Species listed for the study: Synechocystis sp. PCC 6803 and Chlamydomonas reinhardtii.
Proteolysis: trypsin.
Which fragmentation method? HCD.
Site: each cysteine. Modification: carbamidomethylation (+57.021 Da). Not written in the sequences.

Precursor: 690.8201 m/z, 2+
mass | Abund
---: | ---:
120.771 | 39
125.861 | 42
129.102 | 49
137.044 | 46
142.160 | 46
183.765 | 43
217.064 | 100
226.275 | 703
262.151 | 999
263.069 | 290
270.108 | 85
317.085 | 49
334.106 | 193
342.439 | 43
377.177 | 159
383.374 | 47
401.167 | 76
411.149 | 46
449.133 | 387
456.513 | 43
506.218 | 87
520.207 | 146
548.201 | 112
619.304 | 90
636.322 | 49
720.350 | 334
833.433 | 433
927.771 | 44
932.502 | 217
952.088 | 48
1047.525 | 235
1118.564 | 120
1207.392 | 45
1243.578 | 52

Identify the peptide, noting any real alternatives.
M[Oxidation]DADVLTIEN[Deamidated]SR
Conf.: 0.99
Next best: n/a

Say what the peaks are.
{"y2": 262.151, "y3": 377.177, "y4": 506.218, "y5": 619.304, "y6": 720.350, "y7": 833.433, "y8": 932.502, "y9": 1047.525, "y10": 1118.564, "b2": 263.069, "b3": 334.106, "b4": 449.133, "b5": 548.201, "b3-CH4SO": 270.108, "a5": 520.207, "internal DADV": 401.167}

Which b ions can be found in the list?
b2, b3, b4 and b5.

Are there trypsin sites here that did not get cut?
Count: 0.

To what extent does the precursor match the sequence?
Theoretical m/z = 690.8192, thus error = +1.3 ppm.

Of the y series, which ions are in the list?
y2, y3, y4, y5, y6, y7, y8, y9 and y10.